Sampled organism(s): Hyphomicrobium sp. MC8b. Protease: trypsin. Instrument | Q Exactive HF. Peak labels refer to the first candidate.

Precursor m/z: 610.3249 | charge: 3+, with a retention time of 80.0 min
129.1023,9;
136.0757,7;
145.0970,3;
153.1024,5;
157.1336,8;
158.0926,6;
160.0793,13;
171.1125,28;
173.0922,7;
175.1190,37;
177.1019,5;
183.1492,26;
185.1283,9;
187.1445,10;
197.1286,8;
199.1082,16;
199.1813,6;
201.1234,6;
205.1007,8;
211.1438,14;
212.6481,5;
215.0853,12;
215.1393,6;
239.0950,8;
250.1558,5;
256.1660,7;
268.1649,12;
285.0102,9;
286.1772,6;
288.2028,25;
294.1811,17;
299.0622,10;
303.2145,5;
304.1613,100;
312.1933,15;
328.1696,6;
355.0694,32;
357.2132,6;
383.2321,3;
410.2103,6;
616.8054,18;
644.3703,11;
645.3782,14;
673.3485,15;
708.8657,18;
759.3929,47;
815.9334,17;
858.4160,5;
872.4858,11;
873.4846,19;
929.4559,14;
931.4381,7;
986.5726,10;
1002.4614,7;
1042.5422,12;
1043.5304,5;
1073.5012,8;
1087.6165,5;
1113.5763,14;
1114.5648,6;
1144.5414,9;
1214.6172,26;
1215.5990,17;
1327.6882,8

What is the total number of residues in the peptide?
17 residues in total.

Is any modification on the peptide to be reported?
No.

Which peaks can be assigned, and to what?
y1 +R = 175.1190, y2 +E = 304.1613, y6++ = 410.2103, y11++ = 616.8054, y12++ +I = 673.3485, y13++ +A = 708.8657, y14++ +T = 759.3929, y15++ +L = 815.9334, b2 +TP = 199.1082, b3 +L = 312.1933, y1-NH3 = 158.0926, y7-NH3 = 931.4381, y8-NH3 = 1002.4614, y9-NH3 = 1073.5012, y10-NH3 = 1144.5414, y12-H2O = 1327.6882, b3-H2O = 294.1811, a2 = 171.1125, internal TA-CO = 145.0970, internal AI-CO = 157.1336, internal TA = 173.0922, internal PL-CO = 183.1492, internal AI = 185.1283, internal LT-CO = 187.1445, internal LT-H2O = 197.1286, internal PL = 211.1438, internal LT = 215.1393, internal AIA = 256.1660, internal LTA-H2O = 268.1649, internal LTA = 286.1772, internal TAIA = 357.2132, internal PLTA = 383.2321

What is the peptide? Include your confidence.
TPLTAIAAAAEIMRDER, confident

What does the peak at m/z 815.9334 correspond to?
The peak at m/z 815.9334 comes from y15++, that is, the last 15 residues (LTAIAAAAEIMRDER), charge 2+.

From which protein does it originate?
histidine kinase (HYPDE_41688, N0BIR7, Hyphomicrobium denitrificans), residues 180 to 196.